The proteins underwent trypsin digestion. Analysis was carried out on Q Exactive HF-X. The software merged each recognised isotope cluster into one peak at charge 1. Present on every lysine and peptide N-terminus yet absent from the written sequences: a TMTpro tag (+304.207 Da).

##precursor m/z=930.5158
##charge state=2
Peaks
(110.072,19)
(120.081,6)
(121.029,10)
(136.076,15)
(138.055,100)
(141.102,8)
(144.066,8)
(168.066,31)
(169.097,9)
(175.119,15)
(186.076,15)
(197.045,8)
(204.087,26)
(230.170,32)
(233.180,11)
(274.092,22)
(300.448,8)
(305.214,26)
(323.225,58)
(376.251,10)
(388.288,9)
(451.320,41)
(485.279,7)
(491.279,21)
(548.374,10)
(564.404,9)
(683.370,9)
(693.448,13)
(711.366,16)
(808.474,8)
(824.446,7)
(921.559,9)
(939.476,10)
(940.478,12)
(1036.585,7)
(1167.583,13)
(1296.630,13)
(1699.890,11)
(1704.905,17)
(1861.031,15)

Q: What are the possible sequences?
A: ADGYIDLDELK - firm

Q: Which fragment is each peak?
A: 136.08 (Y immonium); 305.21 (cleaved tag); 376.25 (b1); 451.32 (y1); 491.28 (b2); 564.40 (y2); 683.37 (a4); 693.45 (y3); 711.37 (b4); 808.47 (y4); 824.45 (b5); 921.56 (y5); 939.48 (b6); 1036.59 (y6); 1167.58 (b8); 1296.63 (b9)

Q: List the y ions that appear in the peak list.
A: y1, y2, y3, y4, y5 and y6.

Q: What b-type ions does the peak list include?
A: b1, b2, b4, b5, b6, b8 and b9.